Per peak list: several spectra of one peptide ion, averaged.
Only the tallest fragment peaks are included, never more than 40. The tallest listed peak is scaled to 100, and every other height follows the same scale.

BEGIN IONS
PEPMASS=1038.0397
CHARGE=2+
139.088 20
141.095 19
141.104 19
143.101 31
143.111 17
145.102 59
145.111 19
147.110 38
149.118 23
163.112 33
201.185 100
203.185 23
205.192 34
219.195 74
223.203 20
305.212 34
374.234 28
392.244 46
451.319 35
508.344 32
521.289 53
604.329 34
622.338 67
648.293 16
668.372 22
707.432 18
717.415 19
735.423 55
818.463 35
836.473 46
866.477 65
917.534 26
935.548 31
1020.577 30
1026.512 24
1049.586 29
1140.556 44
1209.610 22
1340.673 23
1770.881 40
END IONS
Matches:
- [iTRAQ8plex]-SETITVNC[Carbamidomethyl]PTC[Carbamidomethyl]GK[iTRAQ8plex], probability 99%
Mods: an iTRAQ 8-plex tag on the N-terminus, carbamidomethylation on C8, carbamidomethylation on C11 and an iTRAQ 8-plex tag on K13; Molecular formula: C72[13C]14H147N23[15N]2O29S2; Cleavages seen: 11 of 12; From protein: DNA gyrase inhibitor YacG (yacG, P0A8H8); Protein positions: 2-14
Labelled peaks:
622.338: b(3)+
866.477: y(5)+
735.423: b(4)+
521.289: b(2)+
836.473: b(5)+
392.244: b(1)+
1140.556: y(7)+
818.463: b(5)-H2O+
451.319: y(1)+
305.212: tag ion
604.329: b(3)-H2O+
508.344: y(2)+
935.548: b(6)+
1049.586: b(7)+
917.534: b(6)-H2O+
1026.512: y(6)+
1340.673: y(9)+
1209.610: b(8)+
668.372: y(3)+
717.415: b(4)-H2O+
707.432: a(4)+

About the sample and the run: Source species: Escherichia coli. Fragmentation was done with HCD.